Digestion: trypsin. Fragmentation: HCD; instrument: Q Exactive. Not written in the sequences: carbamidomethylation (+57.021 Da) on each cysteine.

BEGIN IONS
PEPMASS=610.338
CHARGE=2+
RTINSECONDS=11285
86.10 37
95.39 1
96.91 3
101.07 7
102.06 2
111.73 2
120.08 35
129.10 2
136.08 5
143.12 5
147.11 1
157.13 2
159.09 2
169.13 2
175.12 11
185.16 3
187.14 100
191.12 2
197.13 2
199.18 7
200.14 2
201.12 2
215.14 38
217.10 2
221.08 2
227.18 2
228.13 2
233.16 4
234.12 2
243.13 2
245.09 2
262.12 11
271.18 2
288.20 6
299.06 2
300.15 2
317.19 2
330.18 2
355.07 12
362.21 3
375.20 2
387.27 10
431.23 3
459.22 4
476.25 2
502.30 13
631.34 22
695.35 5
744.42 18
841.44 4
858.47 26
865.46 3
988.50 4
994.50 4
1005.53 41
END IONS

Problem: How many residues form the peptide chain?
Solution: Length: 10 residues.

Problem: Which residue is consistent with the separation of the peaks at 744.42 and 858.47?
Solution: The two peaks differ by 114.05; this matches asparagine (N), residue mass 114.04.

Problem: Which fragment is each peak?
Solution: 175.12 = y1 +R | 288.20 = y2 +L | 387.27 = y3 +V | 502.30 = y4 +D | 631.34 = y5 +E | 744.42 = y6 +L | 858.47 = y7 +N | 1005.53 = y8 +F | 215.14 = b2 +TL | 362.21 = b3 +F | 476.25 = b4 +N | 271.18 = y2-NH3 | 841.44 = y7-NH3 | 988.50 = y8-NH3 | 197.13 = b2-H2O | 459.22 = b4-NH3 | 187.14 = a2 | 200.14 = int. NL-CO | 228.13 = int. NL | 234.12 = int. FN-CO | 243.13 = int. LE | 262.12 = int. FN | 375.20 = int. LFN | 86.10 = immonium L/I | 102.06 = immonium E | 120.08 = immonium F

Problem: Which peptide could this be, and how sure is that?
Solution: TLFNLEDVLR
Confidence in the match: confident

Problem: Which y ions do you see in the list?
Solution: y1, y2, y3, y4, y5, y6, y7 and y8.

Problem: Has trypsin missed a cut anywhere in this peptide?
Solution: Zero.

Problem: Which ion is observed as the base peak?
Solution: The signal at m/z 187.14 corresponds to a2, namely the first 2 residues (TL), charge 1+, minus CO.